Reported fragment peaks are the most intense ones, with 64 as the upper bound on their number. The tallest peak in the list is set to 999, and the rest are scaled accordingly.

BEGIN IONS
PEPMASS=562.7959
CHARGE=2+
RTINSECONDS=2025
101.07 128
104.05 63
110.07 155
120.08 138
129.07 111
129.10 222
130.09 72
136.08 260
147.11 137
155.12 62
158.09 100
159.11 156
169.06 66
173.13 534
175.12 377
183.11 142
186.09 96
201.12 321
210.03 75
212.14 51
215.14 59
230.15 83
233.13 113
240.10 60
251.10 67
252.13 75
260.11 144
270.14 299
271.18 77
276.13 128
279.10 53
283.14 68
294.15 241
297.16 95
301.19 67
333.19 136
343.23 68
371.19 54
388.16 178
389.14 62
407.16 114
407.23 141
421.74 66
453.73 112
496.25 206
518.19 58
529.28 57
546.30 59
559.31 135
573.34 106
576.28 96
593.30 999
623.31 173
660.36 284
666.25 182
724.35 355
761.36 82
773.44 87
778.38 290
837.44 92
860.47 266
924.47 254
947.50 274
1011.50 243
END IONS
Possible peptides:
- ISSLTSEIM[Oxidation]K - 99%
Modifications: oxidation on M9
Chemical formula: C47H85N11O18S
Intensity explained: 47%
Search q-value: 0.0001
Protein: HAUS augmin-like complex subunit 3 (HAUS3, Q68CZ6)
Residues: 314-323
Species: Homo sapiens
Annotated peaks: y1 = 147.11, y2 = 294.15, y3 = 407.23, y5 = 623.31, y6 = 724.35, y7 = 837.44, y8 = 924.47, y9 = 1011.50, b2 = 201.12, y1-H2O = 129.10, y1-NH3 = 130.09, y2-CH4SO = 230.15, y2-H2O = 276.13, y3-CH4SO = 343.23, y5-CH4SO = 559.31, y6-CH4SO = 660.36, y7-CH4SO = 773.44, y8-CH4SO = 860.47, y8-H2O(2+) = 453.73, y9-CH4SO = 947.50, b2-H2O = 183.11, b3-H2O = 270.14, a2 = 173.13, immonium M = 104.05

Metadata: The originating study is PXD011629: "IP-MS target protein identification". Sample conditions: material: SDS-PAGE gel band of immunoprecipitate; treatment: immunoprecipitation with monoclonal antibody; extract: antibody pull-down, in-gel digest. The digestion used trypsin. Frag. method: HCD.